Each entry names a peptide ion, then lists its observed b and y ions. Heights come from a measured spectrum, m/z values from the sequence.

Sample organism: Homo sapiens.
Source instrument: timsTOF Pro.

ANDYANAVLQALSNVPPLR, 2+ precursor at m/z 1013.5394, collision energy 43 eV
```
1. 301.11=77 [b3]
2. 385.26=91 [y3]
3. 464.18=56 [b4]
4. 482.31=75 [y4]
5. 535.21=77 [b5]
6. 581.38=33 [y5]
7. 649.26=60 [b6]
8. 695.42=95 [y6]
9. 720.29=100 [b7]
10. 782.45=54 [y7]
11. 819.36=81 [b8]
12. 895.54=34 [y8]
13. 932.45=38 [b9]
14. 966.57=52 [y9]
15. 1094.63=89 [y10]
16. 1244.63=45 [b12]
```

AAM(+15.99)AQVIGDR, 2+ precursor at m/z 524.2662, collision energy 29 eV
```
1. 290.12=24 [b3]
2. 347.17=36 [y3]
3. 460.25=28 [y4]
4. 559.32=14 [y5]
5. 588.28=18 [b6]
6. 687.38=63 [y6]
7. 758.39=29 [b8]
8. 758.42=100 [y7]
9. 905.45=16 [y8]
```

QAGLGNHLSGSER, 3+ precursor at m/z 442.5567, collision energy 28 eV
```
1. 268.13=7 [y5^2]
2. 391.19=10 [y3]
3. 393.20=34 [y7^2]
4. 427.23=10 [b5]
5. 448.22=5 [y4]
6. 450.22=10 [y8^2]
7. 478.73=11 [y9^2]
8. 535.25=100 [y5]
9. 535.27=4 [y10^2]
10. 541.27=8 [b6]
11. 563.78=11 [y11^2]
12. 599.30=7 [y12^2]
13. 648.33=75 [y6]
14. 785.39=19 [y7]
15. 899.43=2 [y8]
16. 956.45=11 [y9]
```

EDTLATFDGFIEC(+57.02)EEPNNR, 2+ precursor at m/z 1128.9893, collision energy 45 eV
```
1. 346.12=56 [b3]
2. 500.26=27 [y4]
3. 530.25=32 [b5]
4. 629.30=41 [y5]
5. 631.29=100 [b6]
6. 758.34=40 [y6]
7. 778.36=57 [b7]
8. 893.39=36 [b8]
9. 918.37=46 [y7]
10. 1047.42=48 [y8]
11. 1160.50=32 [y9]
12. 1210.56=41 [b11]
13. 1339.61=44 [b12]
```